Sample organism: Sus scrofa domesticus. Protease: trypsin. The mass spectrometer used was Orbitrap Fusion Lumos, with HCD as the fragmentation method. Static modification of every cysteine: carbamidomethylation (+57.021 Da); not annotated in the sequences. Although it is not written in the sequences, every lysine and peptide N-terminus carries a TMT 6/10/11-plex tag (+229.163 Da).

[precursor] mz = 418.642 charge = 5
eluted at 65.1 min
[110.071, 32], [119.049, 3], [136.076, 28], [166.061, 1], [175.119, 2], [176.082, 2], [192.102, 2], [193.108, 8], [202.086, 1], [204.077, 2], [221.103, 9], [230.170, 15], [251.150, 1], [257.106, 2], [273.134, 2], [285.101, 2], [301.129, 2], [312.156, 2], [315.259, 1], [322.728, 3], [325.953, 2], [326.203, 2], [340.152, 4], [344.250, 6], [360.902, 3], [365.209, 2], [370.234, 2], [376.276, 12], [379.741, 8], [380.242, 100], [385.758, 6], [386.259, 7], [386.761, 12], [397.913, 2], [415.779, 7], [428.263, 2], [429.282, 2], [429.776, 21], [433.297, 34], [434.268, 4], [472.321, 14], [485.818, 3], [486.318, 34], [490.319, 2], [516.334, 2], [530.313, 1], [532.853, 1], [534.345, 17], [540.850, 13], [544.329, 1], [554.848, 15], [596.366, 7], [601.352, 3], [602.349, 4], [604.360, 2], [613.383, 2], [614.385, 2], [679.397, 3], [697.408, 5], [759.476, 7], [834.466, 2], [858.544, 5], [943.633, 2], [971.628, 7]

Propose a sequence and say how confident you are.
KGDVLHM(ox)HYTGK
Conf.: very strong
Alternatives: nothing close

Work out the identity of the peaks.
imm. H at 110.071 | imm. Y at 136.076 | tag ion at 230.170 | internal LH at 251.150 | internal HM(ox)-CO at 257.106 | internal HY-CO at 273.134 | internal HM(ox) at 285.101 | internal HY at 301.129 | b2(2+) at 322.728 | b6(3+) at 370.234 | y1 at 376.276 | b3(2+) at 380.242 | b4(2+) at 429.776 | y2 at 433.297 | b5(2+) at 486.318 | y3-H2O at 516.334 | y3 at 534.345 | b6(2+) at 554.848 | y4-H2O at 679.397 | y4 at 697.408 | b3 at 759.476 | y5 at 834.466 | b4 at 858.544 | a5 at 943.633 | b5 at 971.628